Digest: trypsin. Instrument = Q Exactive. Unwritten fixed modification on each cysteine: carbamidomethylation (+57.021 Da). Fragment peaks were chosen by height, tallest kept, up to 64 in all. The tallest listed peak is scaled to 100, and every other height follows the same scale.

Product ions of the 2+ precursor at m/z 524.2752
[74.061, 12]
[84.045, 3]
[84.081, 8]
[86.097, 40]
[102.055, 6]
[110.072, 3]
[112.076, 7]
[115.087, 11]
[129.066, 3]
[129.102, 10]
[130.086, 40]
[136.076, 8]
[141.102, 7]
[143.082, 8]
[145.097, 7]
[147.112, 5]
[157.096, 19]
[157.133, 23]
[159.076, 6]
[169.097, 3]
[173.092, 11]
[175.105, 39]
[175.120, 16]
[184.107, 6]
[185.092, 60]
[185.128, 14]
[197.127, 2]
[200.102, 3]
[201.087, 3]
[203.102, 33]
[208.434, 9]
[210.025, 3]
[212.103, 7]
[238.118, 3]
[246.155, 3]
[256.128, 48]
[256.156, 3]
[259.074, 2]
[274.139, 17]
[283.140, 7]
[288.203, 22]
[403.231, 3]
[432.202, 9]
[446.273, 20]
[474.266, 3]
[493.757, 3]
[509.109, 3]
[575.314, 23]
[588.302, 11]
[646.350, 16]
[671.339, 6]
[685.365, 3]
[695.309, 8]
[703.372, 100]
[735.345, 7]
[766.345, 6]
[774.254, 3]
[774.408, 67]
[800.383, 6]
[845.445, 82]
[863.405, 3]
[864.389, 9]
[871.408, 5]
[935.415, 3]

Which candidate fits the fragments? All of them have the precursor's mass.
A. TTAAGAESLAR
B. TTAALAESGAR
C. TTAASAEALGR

Answer: A
The b and y ion matches total 10 for A, 7 for B and 7 for C.

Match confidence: firm, 99%
Interpreted peaks: 703.372 -> y7; 845.445 -> y9; 774.408 -> y8; 185.092 -> b2-H2O; 256.128 -> b3-H2O; 86.097 -> imm(L/I); 175.105 -> a2; 203.102 -> b2; 575.314 -> y5; 157.133 -> internal-LA-CO; 446.273 -> y4; 274.139 -> b3; 175.120 -> y1; 646.350 -> y6; 185.128 -> internal-LA; 74.061 -> a1; 173.092 -> internal-TA; 115.087 -> internal-AA-CO; 143.082 -> internal-AA; 145.097 -> internal-TA-CO; 102.055 -> imm(E); 129.066 -> internal-AG; 246.155 -> y2; 200.102 -> internal-AAG; 84.045 -> imm(E-H2O); 685.365 -> y7-H2O; 201.087 -> internal-AE